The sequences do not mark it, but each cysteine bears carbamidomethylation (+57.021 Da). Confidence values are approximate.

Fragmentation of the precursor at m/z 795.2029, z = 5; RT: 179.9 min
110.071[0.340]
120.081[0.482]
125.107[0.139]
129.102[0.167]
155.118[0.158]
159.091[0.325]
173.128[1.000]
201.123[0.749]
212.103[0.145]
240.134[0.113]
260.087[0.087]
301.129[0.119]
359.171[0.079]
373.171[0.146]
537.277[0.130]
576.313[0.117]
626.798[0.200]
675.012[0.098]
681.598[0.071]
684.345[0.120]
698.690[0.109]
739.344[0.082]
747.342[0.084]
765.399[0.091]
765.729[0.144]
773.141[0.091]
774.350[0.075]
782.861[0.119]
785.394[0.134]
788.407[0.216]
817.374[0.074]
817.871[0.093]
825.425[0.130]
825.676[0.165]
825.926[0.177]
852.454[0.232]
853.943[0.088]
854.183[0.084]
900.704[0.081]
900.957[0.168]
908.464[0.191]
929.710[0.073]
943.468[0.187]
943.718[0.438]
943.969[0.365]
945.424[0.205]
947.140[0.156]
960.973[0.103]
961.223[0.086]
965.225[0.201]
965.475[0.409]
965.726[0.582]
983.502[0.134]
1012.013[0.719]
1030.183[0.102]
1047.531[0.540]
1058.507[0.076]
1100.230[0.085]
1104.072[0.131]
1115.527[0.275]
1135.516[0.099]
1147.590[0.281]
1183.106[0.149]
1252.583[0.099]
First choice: LSGDWNPLHIDPNFASLAGFDKPILHGLCTFGFSAR via the M+1 peak (85%) or other (15%)
Modifications: only the fixed ones
Molecular formula: C183H268N48O50S
Source protein: Peroxisomal multifunctional enzyme type 2 (HSD17B4, P51659)
Species: Homo sapiens
Observed mass: 3970.978 Da (M+1 peak)
Residues whose order the peaks leave open: L1-S2, G3-D4, W5-N6, P7-L8, H9-D11, P12-F14, F20-D21, P23-L25, G32-R36
What each peak is: Imm-H 110.071; Imm-F 120.081; Imm-W 159.091; a2 173.128; b2 201.123; NP internal 212.103; b3-H2O 240.134; SGD internal 260.087; WN internal 301.129; PNF internal 359.171; b4 373.171; y5 537.277; PLHID internal 576.313; y11^2 626.798; y18^3 675.012; y6 684.345; y19^3 698.690; y21^3 765.399; y21^3 isotope 765.729; y7 785.394; y14^2 788.407; y15^2 852.454; y16-H2O^2 900.957; y25^3 908.464; y8 945.424; y17^2 983.502; y18^2 1012.013; y28^3 1030.183; y19^2 1047.531; y9 1058.507; y30^3 1100.230; y20^2 1104.072; y10 1115.527; y21^2 1147.590; y22^2 1183.106; y11 1252.583

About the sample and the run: Sample source (organism): Homo sapiens. Sample conditions: method: strong cation exchange fractionation; extract: strong cation exchange peptide fraction; fraction: SCX fraction X. Proteins were digested with trypsin. Which fragmentation method? HCD.